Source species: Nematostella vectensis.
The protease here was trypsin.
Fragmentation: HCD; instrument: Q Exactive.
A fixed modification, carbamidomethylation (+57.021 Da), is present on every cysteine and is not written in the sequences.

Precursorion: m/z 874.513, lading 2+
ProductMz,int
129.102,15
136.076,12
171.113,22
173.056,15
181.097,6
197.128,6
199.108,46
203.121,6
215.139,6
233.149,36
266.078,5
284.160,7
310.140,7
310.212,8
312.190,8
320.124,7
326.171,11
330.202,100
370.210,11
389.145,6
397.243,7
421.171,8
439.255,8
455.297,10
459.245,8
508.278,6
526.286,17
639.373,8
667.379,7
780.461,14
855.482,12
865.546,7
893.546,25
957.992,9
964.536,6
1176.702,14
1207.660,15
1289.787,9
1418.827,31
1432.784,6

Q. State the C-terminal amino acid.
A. It is leucine or isoleucine (L/I).

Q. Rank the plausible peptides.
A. IKNVPDILPSVIEPTL (high, 99%)

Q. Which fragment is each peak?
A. {"171.11": "internal-PT-CO", "181.10": "internal-PT-H2O", "197.13": "internal-VP", "199.11": "internal-PT", "215.14": "y2-H2O", "233.15": "y2", "284.16": "internal-PSV", "312.19": "y3-H2O", "326.17": "internal-PDI", "330.20": "y3", "397.24": "internal-LPSV", "439.26": "internal-PDIL", "455.30": "b4", "459.25": "y4", "526.29": "internal-PSVIE", "667.38": "b6", "780.46": "b7", "855.48": "y8", "865.55": "a8", "893.55": "b8", "1176.70": "b11", "1289.79": "b12", "1418.83": "b13"}

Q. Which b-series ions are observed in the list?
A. b4, b6, b7, b8, b11, b12 and b13.

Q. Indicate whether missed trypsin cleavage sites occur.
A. Cleavage did not occur after K2; the total is 1.

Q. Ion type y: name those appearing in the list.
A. y2, y3, y4 and y8.

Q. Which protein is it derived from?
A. Uncharacterized protein (NEMVEDRAFT_v1g162091, A7RRZ1), residues 396 to 411.